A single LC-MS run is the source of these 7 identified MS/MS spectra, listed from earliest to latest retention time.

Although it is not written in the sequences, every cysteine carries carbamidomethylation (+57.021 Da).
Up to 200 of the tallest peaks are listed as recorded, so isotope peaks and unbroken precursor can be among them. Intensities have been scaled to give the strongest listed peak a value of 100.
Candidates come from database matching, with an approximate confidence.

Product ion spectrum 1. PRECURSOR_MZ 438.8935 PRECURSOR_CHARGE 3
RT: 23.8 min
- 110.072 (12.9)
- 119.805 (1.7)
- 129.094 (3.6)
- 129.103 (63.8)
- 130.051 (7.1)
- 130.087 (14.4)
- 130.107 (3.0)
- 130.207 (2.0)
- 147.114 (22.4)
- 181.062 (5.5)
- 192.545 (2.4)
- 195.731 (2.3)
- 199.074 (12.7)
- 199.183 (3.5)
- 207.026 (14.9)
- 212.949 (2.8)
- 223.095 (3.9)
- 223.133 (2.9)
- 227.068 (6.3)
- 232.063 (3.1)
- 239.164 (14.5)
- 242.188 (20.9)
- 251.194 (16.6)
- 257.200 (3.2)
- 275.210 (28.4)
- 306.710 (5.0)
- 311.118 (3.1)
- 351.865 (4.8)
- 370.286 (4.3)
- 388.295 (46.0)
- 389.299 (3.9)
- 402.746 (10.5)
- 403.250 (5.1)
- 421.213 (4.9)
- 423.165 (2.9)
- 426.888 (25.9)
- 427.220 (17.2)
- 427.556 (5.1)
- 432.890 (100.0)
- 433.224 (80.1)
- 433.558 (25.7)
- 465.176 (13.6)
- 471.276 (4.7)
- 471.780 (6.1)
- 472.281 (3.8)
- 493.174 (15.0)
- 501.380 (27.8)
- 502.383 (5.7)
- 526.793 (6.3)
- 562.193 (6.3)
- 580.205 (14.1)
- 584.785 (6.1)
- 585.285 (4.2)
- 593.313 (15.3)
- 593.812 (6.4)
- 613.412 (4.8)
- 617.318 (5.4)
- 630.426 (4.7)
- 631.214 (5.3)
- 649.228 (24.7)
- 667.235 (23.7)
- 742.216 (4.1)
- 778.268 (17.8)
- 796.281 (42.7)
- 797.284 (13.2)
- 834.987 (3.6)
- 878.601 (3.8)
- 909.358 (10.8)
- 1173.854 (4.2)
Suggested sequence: EDEHSSELLKK (prob. 0.99)
Monoisotopic mass: 1313.6463 Da; Explained intensity: 73%; Bonds covered: 8 of 10; Source protein: Cas scaffolding protein family member 4 (CASS4, Q9NQ75); Protein positions: 633-643; Species: Homo sapiens
Peak identities:
- 432.890: p-H2O+++
- 433.224: p-H2O+++ isotope
- 129.103: y1-H2O
- 388.295: y3
- 796.281: b7-H2O
- 275.210: y2
- 501.380: y4
- 433.558: p-H2O+++ 2nd isotope
- 667.235: b6-H2O
- 147.114: y1
- 242.188: int(LK)
- 251.194: y4++
- 593.313: y10++
- 493.174: b4-H2O
- 130.087: y1-NH3
- 580.205: b5-H2O
- 797.284: b7-H2O isotope
- 110.072: H immonium
- 909.358: b8-H2O
- 402.746: y7++
- 593.812: y10++ isotope
- 227.068: b2-H2O
- 526.793: y9-H2O++
- 584.785: b10++
- 502.383: y4 isotope
- 403.250: y7++ isotope
- 306.710: y5-H2O++
- 630.426: y5
- 471.276: y8++
- 370.286: y3-H2O
- 585.285: b10++ isotope
- 389.299: y3 isotope
- 257.200: y2-H2O
- 130.107: y1-H2O isotope

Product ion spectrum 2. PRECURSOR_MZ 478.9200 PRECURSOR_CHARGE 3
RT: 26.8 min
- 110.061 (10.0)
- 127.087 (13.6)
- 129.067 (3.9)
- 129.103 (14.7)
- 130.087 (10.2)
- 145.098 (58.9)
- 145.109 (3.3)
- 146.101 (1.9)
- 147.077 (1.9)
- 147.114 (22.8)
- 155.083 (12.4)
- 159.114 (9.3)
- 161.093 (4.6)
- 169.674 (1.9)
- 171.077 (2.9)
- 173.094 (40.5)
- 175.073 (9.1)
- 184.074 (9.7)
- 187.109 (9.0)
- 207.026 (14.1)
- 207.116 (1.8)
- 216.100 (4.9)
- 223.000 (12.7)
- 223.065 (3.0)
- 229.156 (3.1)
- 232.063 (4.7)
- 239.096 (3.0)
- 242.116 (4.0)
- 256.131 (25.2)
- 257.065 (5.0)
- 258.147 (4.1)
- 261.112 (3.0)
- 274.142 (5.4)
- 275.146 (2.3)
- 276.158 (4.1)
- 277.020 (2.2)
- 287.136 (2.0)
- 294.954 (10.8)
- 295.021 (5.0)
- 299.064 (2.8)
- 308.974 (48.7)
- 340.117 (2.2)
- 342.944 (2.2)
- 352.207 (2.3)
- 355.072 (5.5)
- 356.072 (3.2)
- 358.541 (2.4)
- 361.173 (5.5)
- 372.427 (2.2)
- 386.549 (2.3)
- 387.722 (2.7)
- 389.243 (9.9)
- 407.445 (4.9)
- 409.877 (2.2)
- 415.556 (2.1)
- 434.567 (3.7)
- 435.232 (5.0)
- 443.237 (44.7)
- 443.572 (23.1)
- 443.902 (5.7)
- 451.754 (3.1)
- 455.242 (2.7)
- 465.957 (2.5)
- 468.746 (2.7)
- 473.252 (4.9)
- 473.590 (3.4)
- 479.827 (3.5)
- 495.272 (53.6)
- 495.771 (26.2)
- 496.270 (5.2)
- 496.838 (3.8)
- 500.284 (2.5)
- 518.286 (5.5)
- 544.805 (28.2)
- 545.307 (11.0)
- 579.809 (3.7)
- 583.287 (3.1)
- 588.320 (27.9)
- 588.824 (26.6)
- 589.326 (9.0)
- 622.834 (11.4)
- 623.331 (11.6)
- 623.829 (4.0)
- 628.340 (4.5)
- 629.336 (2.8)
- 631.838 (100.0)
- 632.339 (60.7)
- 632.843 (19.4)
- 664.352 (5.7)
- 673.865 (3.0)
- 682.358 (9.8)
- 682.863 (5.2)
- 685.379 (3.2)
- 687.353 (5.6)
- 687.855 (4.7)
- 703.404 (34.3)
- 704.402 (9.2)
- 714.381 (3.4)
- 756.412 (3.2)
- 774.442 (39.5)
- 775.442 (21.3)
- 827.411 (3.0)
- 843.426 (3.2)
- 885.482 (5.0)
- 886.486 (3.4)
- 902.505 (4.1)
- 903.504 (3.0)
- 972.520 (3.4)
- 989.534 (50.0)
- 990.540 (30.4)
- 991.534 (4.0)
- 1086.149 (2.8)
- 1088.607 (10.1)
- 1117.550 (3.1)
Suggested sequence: ATSSVSQAGKELEK (prob. 0.90)
Monoisotopic mass: 1433.7362 Da; Explained intensity: 76%; Bonds covered: 12 of 13; Source protein: Cas scaffolding protein family member 4 (CASS4, Q9NQ75); Protein positions: 355-368; Species: Homo sapiens
Peak identities:
- 631.838: y12++
- 632.339: y12++ isotope
- 145.098: a2
- 495.272: y9++
- 989.534: y9
- 443.237: y8-NH3++
- 173.094: b2
- 774.442: y7
- 703.404: y6
- 990.540: y9 isotope
- 544.805: y10++
- 588.320: y11++
- 588.824: y11++ isotope
- 495.771: y9++ isotope
- 256.131: int(SSV-H2O)
- 147.114: y1
- 775.442: y7 isotope
- 632.843: y12++ 2nd isotope
- 129.103: y1-H2O
- 155.083: b2-H2O
- 623.331: y12-NH3++
- 622.834: y12-H2O++
- 545.307: y10++ isotope
- 130.087: y1-NH3
- 1088.607: y10
- 389.243: y3
- 682.358: y13++
- 159.114: int(SV-CO)
- 704.402: y6 isotope
- 175.073: int(SS)
- 187.109: int(SV)
- 589.326: y11++ 2nd isotope
- 361.173: int(SSVS)
- 518.286: y4
- 274.142: int(SSV)
- 496.270: y9++ 2nd isotope
- 682.863: y13++ isotope
- 885.482: y8-NH3
- 216.100: int(SQ)
- 473.252: p-NH3+++
- 276.158: y2
- 902.505: y8
- 258.147: y2-H2O
- 991.534: y9 2nd isotope
- 242.116: b3-H2O
- 623.829: y12-NH3++ isotope
- 129.067: int(AG)
- 579.809: y11-NH3++
- 886.486: y8-NH3 isotope
- 473.590: p-NH3+++ isotope
- 451.754: y8++
- 903.504: y8 isotope
- 455.242: y13+++
- 387.722: y7++
- 275.146: int(SSV) isotope
- 352.207: y6++
- 287.136: int(SQA)
- 146.101: a2 isotope
- 147.077: int(SS-CO)

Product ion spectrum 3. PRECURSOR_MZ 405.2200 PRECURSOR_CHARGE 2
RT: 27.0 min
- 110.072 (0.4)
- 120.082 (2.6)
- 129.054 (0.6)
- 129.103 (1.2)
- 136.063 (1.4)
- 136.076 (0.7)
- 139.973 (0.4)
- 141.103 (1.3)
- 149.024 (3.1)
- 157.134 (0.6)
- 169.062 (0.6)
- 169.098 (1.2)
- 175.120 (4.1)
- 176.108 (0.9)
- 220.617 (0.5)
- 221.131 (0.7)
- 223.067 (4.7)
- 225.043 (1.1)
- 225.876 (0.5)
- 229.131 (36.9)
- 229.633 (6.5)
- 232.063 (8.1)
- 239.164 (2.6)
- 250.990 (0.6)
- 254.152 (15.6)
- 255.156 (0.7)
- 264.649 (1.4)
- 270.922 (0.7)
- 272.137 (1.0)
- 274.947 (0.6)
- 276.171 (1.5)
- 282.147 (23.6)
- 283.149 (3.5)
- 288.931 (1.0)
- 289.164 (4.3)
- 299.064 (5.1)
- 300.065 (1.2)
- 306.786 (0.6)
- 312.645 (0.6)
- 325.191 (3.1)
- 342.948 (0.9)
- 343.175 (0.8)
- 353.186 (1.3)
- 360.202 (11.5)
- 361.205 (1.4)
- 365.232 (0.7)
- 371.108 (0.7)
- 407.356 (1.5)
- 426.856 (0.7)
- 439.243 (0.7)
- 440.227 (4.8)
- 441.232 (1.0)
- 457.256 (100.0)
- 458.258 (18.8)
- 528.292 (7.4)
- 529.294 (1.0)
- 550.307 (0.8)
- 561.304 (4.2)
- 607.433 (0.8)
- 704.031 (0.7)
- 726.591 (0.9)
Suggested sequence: [Gln->pyro-Glu]-QGLAPANR (prob. 0.99)
Monoisotopic mass: 808.4192 Da; Explained intensity: 83%; Bonds covered: 6 of 7; Source protein: Cas scaffolding protein family member 4 (CASS4, Q9NQ75); Protein positions: 60-67; Species: Homo sapiens
Peak identities:
- 457.256: y4
- 229.131: y4++
- 282.147: b3
- 458.258: y4 isotope
- 254.152: a3
- 360.202: y3
- 528.292: y5
- 229.633: y4++ isotope
- 440.227: y4-NH3
- 289.164: y2
- 175.120: y1
- 283.149: b3 isotope
- 325.191: a4
- 361.205: y3 isotope
- 264.649: y5++
- 353.186: b4
- 141.103: int(AP-CO)
- 169.098: int(AP)
- 272.137: y2-NH3
- 529.294: y5 isotope
- 441.232: y4-NH3 isotope
- 343.175: y3-NH3
- 439.243: y4-H2O
- 255.156: a3 isotope
- 169.062: b2
- 220.617: y4-NH3++

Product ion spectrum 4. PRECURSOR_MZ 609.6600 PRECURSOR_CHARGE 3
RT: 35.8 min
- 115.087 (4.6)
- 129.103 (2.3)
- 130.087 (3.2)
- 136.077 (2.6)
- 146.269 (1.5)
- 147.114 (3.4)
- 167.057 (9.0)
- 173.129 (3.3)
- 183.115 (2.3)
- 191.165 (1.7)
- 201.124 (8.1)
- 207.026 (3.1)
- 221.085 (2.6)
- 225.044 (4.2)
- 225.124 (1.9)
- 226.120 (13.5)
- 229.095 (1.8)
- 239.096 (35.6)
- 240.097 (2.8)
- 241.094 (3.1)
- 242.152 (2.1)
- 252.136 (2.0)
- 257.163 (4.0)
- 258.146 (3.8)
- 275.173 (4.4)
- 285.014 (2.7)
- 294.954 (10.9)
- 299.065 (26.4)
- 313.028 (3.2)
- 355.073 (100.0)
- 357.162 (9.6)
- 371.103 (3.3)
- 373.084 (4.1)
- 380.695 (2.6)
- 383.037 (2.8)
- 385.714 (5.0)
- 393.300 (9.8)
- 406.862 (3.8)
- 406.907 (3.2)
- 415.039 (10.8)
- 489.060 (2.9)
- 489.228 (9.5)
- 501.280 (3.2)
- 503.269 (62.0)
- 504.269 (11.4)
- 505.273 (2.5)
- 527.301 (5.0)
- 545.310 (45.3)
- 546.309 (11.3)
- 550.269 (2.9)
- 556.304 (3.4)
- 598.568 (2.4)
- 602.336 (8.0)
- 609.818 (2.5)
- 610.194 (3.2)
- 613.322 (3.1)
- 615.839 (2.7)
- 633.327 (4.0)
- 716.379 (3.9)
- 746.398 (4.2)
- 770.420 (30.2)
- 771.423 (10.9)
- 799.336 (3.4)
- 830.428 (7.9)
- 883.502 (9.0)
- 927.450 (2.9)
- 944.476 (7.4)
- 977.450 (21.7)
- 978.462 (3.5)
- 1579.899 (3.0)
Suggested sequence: SRSLTPQLNNNVPMQK (prob. 0.99)
Monoisotopic mass: 1825.9469 Da; Explained intensity: 43%; Bonds covered: 9 of 15; Source protein: Cas scaffolding protein family member 4 (CASS4, Q9NQ75); Protein positions: 287-302; Species: Homo sapiens
Peak identities:
- 503.269: y4
- 545.310: b5
- 770.420: b7
- 504.269: y4 isotope
- 546.309: b5 isotope
- 771.423: b7 isotope
- 357.162: int(PMQ)
- 883.502: b8
- 602.336: y5
- 830.428: y7
- 944.476: y8
- 385.714: b7++
- 527.301: b5-H2O
- 275.173: y2
- 633.327: y11-NH3++
- 257.163: y2-H2O
- 716.379: y6
- 258.146: y2-NH3
- 556.304: b10++
- 147.114: y1
- 130.087: y1-NH3
- 613.322: b11++
- 927.450: y8-NH3
- 505.273: y4 2nd isotope
- 129.103: y1-H2O
- 252.136: y4++

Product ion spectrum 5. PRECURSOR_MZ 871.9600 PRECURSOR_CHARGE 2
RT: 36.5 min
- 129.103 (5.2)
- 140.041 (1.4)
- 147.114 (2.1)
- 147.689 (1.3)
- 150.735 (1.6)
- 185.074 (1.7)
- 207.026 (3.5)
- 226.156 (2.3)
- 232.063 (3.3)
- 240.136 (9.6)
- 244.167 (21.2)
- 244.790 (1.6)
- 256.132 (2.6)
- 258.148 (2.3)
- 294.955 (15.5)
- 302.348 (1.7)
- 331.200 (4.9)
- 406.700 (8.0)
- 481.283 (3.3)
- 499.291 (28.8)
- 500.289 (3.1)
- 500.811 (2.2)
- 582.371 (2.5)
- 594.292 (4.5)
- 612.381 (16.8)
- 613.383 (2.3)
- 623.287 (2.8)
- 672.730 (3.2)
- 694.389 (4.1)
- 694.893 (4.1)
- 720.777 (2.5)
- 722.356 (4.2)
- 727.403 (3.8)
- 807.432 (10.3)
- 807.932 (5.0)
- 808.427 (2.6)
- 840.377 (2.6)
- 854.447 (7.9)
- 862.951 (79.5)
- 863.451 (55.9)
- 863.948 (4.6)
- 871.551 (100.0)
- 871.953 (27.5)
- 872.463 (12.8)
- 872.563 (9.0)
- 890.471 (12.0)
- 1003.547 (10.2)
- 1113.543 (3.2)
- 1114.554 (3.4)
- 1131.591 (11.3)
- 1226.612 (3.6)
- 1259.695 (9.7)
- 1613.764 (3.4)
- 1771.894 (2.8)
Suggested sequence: EPEKQQLYDIPASPK (prob. 0.99)
Monoisotopic mass: 1741.8887 Da; Explained intensity: 61%; Bonds covered: 10 of 14; Source protein: Cas scaffolding protein family member 4 (CASS4, Q9NQ75); Protein positions: 188-202; Species: Homo sapiens
Peak identities:
- 862.951: p-H2O++
- 863.451: p-H2O++ isotope
- 499.291: y5
- 871.953: p++
- 244.167: y2
- 612.381: y6
- 890.471: y8
- 807.432: y14++
- 1003.547: y9
- 240.136: int(EK-H2O)
- 129.103: y1-H2O
- 807.932: y14++ isotope
- 331.200: y3
- 863.948: p-H2O++ 2nd isotope
- 594.292: b5-H2O
- 722.356: b6-H2O
- 694.389: y12++
- 694.893: y12++ isotope
- 727.403: y7
- 1226.612: b10-H2O
- 1114.554: b9-H2O isotope
- 481.283: y5-H2O
- 1113.543: b9-H2O
- 808.427: y14++ 2nd isotope
- 256.132: int(PAS)
- 613.383: y6 isotope
- 258.148: int(EK)
- 226.156: y2-H2O
- 147.114: y1

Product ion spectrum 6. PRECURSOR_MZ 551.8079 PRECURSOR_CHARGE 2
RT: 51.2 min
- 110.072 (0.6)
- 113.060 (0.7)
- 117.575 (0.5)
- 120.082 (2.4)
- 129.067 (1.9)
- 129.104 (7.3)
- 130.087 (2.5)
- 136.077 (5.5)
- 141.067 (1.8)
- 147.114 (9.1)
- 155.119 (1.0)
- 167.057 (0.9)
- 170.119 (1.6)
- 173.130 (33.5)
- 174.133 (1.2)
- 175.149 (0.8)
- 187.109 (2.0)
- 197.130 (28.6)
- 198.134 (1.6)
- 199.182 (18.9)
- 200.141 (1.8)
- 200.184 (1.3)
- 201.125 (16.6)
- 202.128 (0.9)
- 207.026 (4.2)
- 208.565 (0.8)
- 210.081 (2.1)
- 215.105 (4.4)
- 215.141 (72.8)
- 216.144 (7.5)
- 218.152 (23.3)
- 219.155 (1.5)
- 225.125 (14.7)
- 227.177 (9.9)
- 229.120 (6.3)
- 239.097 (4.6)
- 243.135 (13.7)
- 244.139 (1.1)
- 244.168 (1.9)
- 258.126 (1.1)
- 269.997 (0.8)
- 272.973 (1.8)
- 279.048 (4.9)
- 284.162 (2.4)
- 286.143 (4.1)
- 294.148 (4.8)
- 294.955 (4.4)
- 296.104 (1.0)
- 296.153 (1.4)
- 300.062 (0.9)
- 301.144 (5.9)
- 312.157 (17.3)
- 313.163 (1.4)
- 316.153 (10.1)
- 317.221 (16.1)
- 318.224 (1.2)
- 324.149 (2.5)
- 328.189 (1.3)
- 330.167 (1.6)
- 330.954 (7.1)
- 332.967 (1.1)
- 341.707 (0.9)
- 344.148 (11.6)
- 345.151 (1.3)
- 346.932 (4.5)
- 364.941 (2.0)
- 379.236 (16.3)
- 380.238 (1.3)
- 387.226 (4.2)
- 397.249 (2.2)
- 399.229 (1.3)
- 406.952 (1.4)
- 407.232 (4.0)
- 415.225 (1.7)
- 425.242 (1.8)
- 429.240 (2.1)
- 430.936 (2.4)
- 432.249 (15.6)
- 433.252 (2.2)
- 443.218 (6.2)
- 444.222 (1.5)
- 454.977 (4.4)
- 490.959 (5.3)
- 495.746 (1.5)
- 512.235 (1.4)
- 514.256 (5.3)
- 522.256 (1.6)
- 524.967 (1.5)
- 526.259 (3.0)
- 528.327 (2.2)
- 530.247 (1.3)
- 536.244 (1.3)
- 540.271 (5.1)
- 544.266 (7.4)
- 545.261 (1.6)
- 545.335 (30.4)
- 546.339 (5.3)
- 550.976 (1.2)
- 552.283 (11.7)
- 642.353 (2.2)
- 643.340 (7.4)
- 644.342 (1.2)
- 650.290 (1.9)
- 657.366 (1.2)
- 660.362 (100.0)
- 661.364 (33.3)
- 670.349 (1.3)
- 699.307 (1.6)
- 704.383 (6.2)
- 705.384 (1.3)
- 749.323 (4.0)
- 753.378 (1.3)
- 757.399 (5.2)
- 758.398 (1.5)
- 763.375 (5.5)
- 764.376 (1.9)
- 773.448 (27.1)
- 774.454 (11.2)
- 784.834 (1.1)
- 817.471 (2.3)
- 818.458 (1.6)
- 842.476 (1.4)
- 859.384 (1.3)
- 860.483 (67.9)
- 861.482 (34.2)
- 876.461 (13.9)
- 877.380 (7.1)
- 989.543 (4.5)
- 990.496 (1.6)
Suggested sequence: ELSLDLDVAK (prob. 0.99)
Monoisotopic mass: 1101.5918 Da; Explained intensity: 66%; Bonds covered: 8 of 9; Source protein: Cas scaffolding protein family member 4 (CASS4, Q9NQ75); Protein positions: 432-441; Species: Homo sapiens
Peak identities:
- 660.362: y6
- 215.141: a2
- 860.483: y8
- 861.482: y8 isotope
- 661.364: y6 isotope
- 545.335: y5
- 773.448: y7
- 218.152: y2
- 312.157: b3-H2O
- 201.125: y2-NH3
- 317.221: y3
- 432.249: y4
- 225.125: b2-H2O
- 243.135: b2
- 344.148: int(DLD)
- 774.454: y7 isotope
- 316.153: int(SLD)
- 147.114: y1
- 216.144: a2 isotope
- 643.340: y6-NH3
- 129.104: y1-H2O
- 229.120: int(LD)
- 443.218: int(DLDV)
- 546.339: y5 isotope
- 540.271: b5-H2O
- 215.105: int(DV)
- 387.226: y7++
- 286.143: int(DVA)
- 130.087: y1-NH3
- 642.353: y6-H2O
- 433.252: y4 isotope
- 429.240: int(LSLD)
- 187.109: int(DV-CO)
- 200.141: y2-H2O
- 425.242: b4-H2O
- 415.225: y4-NH3
- 330.167: b3
- 444.222: int(DLDV) isotope
- 219.155: y2 isotope
- 313.163: b3-H2O isotope
- 842.476: y8-H2O
- 399.229: int(LDVA)
- 345.151: int(DLD) isotope
- 328.189: int(LDV)
- 318.224: y3 isotope
- 644.342: y6-NH3 isotope
- 244.139: b2 isotope
- 202.128: y2-NH3 isotope

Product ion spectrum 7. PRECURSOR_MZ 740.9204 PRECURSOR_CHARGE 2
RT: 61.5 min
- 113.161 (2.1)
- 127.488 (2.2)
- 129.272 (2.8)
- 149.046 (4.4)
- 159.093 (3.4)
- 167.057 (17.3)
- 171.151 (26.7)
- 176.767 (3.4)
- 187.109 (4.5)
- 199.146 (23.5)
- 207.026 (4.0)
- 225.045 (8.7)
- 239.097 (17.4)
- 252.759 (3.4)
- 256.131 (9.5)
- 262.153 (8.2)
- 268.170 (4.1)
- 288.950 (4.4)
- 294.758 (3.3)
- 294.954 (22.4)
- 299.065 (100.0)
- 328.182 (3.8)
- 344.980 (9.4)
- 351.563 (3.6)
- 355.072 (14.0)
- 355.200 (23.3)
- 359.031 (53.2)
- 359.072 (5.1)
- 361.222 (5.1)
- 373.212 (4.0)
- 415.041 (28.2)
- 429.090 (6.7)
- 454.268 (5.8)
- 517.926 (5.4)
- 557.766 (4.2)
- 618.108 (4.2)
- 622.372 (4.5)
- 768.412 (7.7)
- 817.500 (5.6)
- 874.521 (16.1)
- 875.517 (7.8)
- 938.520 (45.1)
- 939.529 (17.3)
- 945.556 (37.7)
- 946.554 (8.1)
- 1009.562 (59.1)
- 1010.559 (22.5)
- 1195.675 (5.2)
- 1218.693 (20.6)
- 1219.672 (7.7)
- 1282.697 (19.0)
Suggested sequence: VVSSVAGLM[Oxidation]LFVSR (prob. 0.99)
Monoisotopic mass: 1479.8119 Da; Explained intensity: 51%; Bonds covered: 7 of 13; Source protein: Cas scaffolding protein family member 4 (CASS4, Q9NQ75); Protein positions: 451-464; Species: Homo sapiens
Peak identities:
- 1009.562: y9
- 938.520: y8
- 945.556: y9-CH4SO
- 171.151: a2
- 199.146: b2
- 355.200: b4-H2O
- 1010.559: y9 isotope
- 1218.693: y12-CH4SO
- 1282.697: y12
- 939.529: y8 isotope
- 874.521: y8-CH4SO
- 262.153: y2
- 946.554: y9-CH4SO isotope
- 875.517: y8-CH4SO isotope
- 768.412: y6
- 1219.672: b12
- 454.268: b5-H2O
- 817.500: y7-CH4SO
- 361.222: y3
- 268.170: b3-H2O
- 373.212: b4

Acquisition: The biological source of the sample is Homo sapiens. The digesting enzyme was trypsin. Fragmentation = HCD.